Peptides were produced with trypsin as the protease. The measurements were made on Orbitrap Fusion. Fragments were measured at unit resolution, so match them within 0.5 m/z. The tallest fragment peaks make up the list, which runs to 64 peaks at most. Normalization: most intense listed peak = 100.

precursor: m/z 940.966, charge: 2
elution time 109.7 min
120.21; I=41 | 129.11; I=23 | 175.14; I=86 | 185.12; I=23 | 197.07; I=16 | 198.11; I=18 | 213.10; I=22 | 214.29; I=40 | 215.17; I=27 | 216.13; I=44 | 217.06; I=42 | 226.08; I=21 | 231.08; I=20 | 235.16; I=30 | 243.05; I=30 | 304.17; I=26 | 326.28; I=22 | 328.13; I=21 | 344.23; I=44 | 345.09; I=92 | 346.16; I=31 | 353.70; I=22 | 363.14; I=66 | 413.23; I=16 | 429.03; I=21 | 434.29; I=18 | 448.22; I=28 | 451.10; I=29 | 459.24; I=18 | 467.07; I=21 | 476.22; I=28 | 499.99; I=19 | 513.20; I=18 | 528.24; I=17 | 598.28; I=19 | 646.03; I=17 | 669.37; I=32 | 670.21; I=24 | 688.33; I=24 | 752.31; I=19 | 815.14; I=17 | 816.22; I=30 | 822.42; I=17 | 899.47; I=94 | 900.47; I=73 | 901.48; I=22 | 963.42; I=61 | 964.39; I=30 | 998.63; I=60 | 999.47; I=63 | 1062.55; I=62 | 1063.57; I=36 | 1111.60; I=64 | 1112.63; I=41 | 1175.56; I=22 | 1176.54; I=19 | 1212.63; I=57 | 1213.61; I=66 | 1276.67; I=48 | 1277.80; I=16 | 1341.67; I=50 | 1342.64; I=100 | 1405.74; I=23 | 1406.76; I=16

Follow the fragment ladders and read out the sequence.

Precursor neutral mass is 1879.917 Da (m/z 940.966, charge state 2+).

y ladder, starting at 19.018 for water plus a proton, read from the C-terminus:
y1 175.14: +156.12 = R
y2 304.17: +129.03 = E
y4 598.28: +294.11 = a gap, perhaps F + F, or F + M(+15.99), or M + Y, or M(+15.99) + M(+15.99)
y5 669.37: +71.09 = A
y6 816.22: +146.85 = perhaps F, or M(+15.99)
y7 963.42: +147.20 = F
y8 1062.55: +99.13 = V
y9 1175.56: +113.01 = L/I
y10 1276.67: +101.11 = T
y11 1405.74: +129.07 = E
Last y -> MH+ (whole peptide): 475.18 = an open gap

Reading the b ions from the N-terminus, with a proton (1.007) as the start:
b2 235.16: +234.15 = a gap, perhaps A + Y, or F + S, or H + P, or M(+15.99) + S
b3 363.14: +127.98 = K/Q
b4 476.22: +113.08 = L/I
b? 1212.63: +736.41 = an open gap

These singly charged ions give only part of the sequence: <234.15>(K/Q)LETLVF<146.85>A<294.11>ER. Mass does not tell L from I, so L stands for either.

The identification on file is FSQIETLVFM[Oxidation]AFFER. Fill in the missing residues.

Gap 234.15 -> FS (234.100)
Gap 146.85 -> M[Oxidation] (147.035)
Gap 294.11 -> FF (294.137)
The peptide's calculated mass is 1879.918 Da.

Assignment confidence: 99%
Peak assignments:
- y1, 175.14
- b2, 235.16
- y2, 304.17
- b3-18, 345.09
- b3, 363.14
- y3-17, 434.29
- a4, 448.22
- b4-17, 459.24
- b4, 476.22
- y4, 598.28
- y5, 669.37
- b6-18, 688.33
- y13-18^2, 815.14
- y6, 816.22
- y7, 963.42
- y7 isotope, 964.39
- y8, 1062.55
- y8 isotope, 1063.57
- y9, 1175.56
- y9 isotope, 1176.54
- b10, 1212.63
- y10, 1276.67
- y10 isotope, 1277.80
- y11, 1405.74
- y11 isotope, 1406.76